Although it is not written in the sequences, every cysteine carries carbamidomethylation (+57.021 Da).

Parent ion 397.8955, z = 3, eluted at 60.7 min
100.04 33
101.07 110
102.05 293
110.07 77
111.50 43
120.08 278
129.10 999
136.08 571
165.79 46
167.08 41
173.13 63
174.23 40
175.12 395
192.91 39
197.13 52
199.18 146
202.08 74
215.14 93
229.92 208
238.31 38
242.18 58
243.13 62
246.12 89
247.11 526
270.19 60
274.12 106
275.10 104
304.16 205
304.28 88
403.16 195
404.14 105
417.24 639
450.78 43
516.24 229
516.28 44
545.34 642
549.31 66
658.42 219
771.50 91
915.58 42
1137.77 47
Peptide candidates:
#1 QYELLKLER: 99%
Elemental formula: C54H90N14O16 | Calculated monoisotopic mass: 1190.6659 Da | Mass error: -1.0 ppm | Explained intensity: 57% | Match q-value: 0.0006 | Order not shown by the fragments: Q1-Y2
Peak labels:
mz,ion
545.34,y4
417.24,y3
136.08,imm. Y
175.12,y1
102.05,imm. E
516.24,b4-H2O
658.42,y5
304.16,y2
403.16,b3-H2O
101.07,a1
274.12,b2-H2O
404.14,b3-NH3
275.10,b2-NH3
215.14,int EL-CO
771.50,y6
243.13,int EL
242.18,int LK
450.78,y7++

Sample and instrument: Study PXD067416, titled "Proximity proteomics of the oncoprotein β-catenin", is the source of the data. Sample species: Homo sapiens. Sample details: strain: HEK293T; material: cells, streptavidin pull-down of biotinylated proteins; treatment: biotin; dose: 500 µM biotin; time: 3 h biotin labelling; medium: DMEM with 10% fetal bovine serum. Protease used: trypsin. For these measurements the instrument was LTQ Orbitrap Velos and fragmentation was done by HCD.